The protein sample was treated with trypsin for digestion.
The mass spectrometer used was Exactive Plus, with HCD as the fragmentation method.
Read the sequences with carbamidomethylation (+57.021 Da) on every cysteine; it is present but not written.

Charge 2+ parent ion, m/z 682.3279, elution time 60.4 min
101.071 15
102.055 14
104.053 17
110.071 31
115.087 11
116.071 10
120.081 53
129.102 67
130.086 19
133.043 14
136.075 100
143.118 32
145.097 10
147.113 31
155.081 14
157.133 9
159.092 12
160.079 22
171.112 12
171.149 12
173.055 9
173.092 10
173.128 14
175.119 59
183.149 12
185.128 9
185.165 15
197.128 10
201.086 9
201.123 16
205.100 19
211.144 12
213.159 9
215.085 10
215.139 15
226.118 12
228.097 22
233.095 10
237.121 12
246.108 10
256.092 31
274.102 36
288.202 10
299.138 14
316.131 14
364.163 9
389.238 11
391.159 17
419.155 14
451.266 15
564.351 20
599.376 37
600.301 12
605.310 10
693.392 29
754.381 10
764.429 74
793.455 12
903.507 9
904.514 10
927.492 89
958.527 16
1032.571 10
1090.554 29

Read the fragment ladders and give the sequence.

For precursor m/z 682.3279 and charge 2+: neutral mass 1362.641 Da.

The y series is read from the C-terminus and starts from water plus a proton (19.018):
y1 175.119: +156.101 = R
y2 288.202: +113.083 = L/I
y3 451.266: +163.064 = Y
y4 564.351: +113.085 = L/I
y5 693.392: +129.041 = E
y6 764.429: +71.037 = A
y7 927.492: +163.063 = Y
y8 1090.554: +163.062 = Y
Intact peptide (MH+) less the final y ion: 273.09 = a gap that may be S + W (this step gives no order)

For the b series, read from the N-terminus and start from a proton (1.007):
b2 173.055: +172.048 = a gap that may be D + G (this step gives no order)
b3 274.102: +101.047 = T

Partial sequence: <gap 172.048>TYYAELYLR. Mass does not tell L from I, so L stands for either.

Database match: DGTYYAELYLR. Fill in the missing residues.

172.048: DG, 172.048 by calculation
Whole peptide: calculated 1362.646 Da, measured 1362.641.

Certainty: near certain
Fragment matches:
ion	m/z
Imm-E	102.055
Imm-Y	136.075
b2	173.055
y1	175.119
a3	246.108
b3-H2O	256.092
b3	274.102
y2	288.202
b4-H2O	419.155
y3	451.266
y4	564.351
y5	693.392
y6	764.429
y7	927.492
y8	1090.554